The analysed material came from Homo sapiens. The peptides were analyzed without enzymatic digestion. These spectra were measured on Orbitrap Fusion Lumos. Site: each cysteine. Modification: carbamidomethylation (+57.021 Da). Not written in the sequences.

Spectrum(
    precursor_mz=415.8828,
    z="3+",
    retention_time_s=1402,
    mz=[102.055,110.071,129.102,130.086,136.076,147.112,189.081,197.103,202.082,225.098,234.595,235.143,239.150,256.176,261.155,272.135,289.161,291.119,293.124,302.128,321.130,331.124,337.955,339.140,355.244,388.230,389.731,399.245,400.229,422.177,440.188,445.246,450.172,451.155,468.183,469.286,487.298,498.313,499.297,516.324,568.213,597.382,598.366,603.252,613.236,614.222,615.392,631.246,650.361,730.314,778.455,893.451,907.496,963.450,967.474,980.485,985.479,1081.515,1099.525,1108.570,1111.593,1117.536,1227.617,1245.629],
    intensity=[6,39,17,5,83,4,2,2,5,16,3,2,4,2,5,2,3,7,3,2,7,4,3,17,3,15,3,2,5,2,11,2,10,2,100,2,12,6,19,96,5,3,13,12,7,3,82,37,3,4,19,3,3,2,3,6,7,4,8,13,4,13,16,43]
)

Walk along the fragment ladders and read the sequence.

The neutral mass calculated from the precursor m/z 415.8828 and charge 3+ is 1244.627 Da.

Start at 19.018 (water plus a proton) and follow the y series from the C-terminus:
y1 147.112: +128.094 = K
y2 261.155: +114.043 = N
y4 516.324: +255.169 = possibly R + V
y5 615.392: +99.068 = V
y6 778.455: +163.063 = Y
y7 907.496: +129.041 = E
y9 1108.570: +201.074 = possibly N + S
Going from the last y ion to the whole peptide (MH+): 137.06 = H

b ions read from the N-terminal end; the starting point is a proton (1.007):
b2 225.098: +224.091 = possibly H + S
b3 339.140: +114.042 = N
b4 468.183: +129.043 = E
b5 631.246: +163.063 = Y
b6 730.314: +99.068 = V
b8 985.479: +255.165 = possibly R + V
b9 1099.525: +114.046 = N
Remaining mass between the last b ion and MH+ - H2O: 128.10 = K

The complement of y 1108.570 lies 87.03 from b 225.098: S

What the steps support is HSNEYV<gap 255.165>NK; they leave the rest open.

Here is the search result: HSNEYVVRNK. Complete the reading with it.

255.165: VR, 255.170 by calculation
Calculated mass 1244.626 Da; observed 1244.627 Da.

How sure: very strong, 99%
Assignments: y1 at 147.112; y2 at 261.155; y4 at 516.324; y5 at 615.392; y6 at 778.455; y6^2 at 389.731; y7 at 907.496; y9 at 1108.570; b2 at 225.098; b3 at 339.140; b4 at 468.183; b4^2 at 234.595; b5 at 631.246; b6 at 730.314; b8 at 985.479; b9 at 1099.525; y1-H2O at 129.102; y1-NH3 at 130.086; y3-H2O at 399.245; y3-NH3 at 400.229; y4-H2O at 498.313; y4-NH3 at 499.297; y5-NH3 at 598.366; y7-H2O^2 at 445.246; b3-H2O at 321.130; b4-H2O at 450.172; b4-NH3 at 451.155; b5-H2O at 613.236; b5-NH3 at 614.222; b8-H2O at 967.474; b9-H2O at 1081.515; a2 at 197.103; a4 at 440.188; a5 at 603.252; precursor at 1245.629; int. SN at 202.082; int. VR at 256.176; int. SNE at 331.124; int. VVR at 355.244; int. VVRN at 469.286; imm(E) at 102.055; imm(H) at 110.071; imm(Y) at 136.076